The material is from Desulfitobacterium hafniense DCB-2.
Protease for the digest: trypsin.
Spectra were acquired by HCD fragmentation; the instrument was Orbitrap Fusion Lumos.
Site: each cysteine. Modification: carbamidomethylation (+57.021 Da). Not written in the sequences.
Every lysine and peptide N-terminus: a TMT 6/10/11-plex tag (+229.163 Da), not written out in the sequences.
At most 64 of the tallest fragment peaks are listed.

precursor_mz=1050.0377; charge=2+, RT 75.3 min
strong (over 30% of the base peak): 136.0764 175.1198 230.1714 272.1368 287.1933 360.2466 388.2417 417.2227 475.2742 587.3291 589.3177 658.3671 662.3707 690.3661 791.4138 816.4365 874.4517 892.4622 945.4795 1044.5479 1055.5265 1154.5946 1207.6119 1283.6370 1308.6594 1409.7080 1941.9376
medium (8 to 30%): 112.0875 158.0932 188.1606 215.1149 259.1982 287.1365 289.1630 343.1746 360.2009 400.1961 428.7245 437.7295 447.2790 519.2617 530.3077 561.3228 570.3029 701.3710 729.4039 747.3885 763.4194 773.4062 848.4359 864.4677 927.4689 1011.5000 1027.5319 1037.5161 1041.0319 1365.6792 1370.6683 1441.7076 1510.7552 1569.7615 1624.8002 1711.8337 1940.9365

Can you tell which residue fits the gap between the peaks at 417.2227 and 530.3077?
gap=113.0850; residue=leucine or isoleucine (L/I); residue mass=113.0841

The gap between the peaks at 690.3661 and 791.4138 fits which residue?
It works out to 101.0477, which fits threonine (T) (residue mass 101.0477).

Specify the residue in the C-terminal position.
Arginine [R].

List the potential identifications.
{"GTSNTTTYVESAAGIGAGGR": 0.99}

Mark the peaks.
816.4365 is y_10+, 230.1714 is whole tag, 892.4622 is b_7+, 1055.5265 is b_8+, 589.3177 is b_4+, 1308.6594 is y_14+, 874.4517 is b_7-H2O+, 1207.6119 is y_13+, 945.4795 is y_11+, 791.4138 is b_6+, 1044.5479 is y_12+, 1409.7080 is y_15+, 690.3661 is b_5+, 287.1933 is b_1+, 1154.5946 is b_9+, 662.3707 is a_5+, 360.2466 is a_2+, 175.1198 is y_1+, 136.0764 is Imm-Y, 388.2417 is b_2+, 272.1368 is y_3-NH3+, 417.2227 is y_5+, 1283.6370 is b_10+, 587.3291 is y_7+, 475.2742 is b_3+, 658.3671 is y_8+, 400.1961 is y_5-NH3+, 1027.5319 is a_8+, 1037.5161 is b_8-H2O+, 158.0932 is y_1-NH3+, 729.4039 is y_9+, 561.3228 is a_4+, 447.2790 is a_3+, 1510.7552 is y_16+, 1370.6683 is b_11+, 864.4677 is a_7+, 1041.0319 is p-H2O++, 763.4194 is a_6+, 259.1982 is a_1+, 773.4062 is b_6-H2O+, 530.3077 is y_6+, 289.1630 is y_3+, 1624.8002 is y_17+, 360.2009 is y_4+, 215.1149 is y_2-NH3+, 1711.8337 is y_18+, 112.0875 is Imm-R-NH3, 570.3029 is y_7-NH3+, 927.4689 is y_11-H2O+, 1569.7615 is b_14+, 287.1365 is internal SAAG, 1441.7076 is b_12+, 343.1746 is y_4-NH3+

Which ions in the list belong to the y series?
y1, y3, y4, y5, y6, y7, y8, y9, y10, y11, y12, y13, y14, y15, y16, y17 and y18.

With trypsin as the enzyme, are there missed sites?
Zero.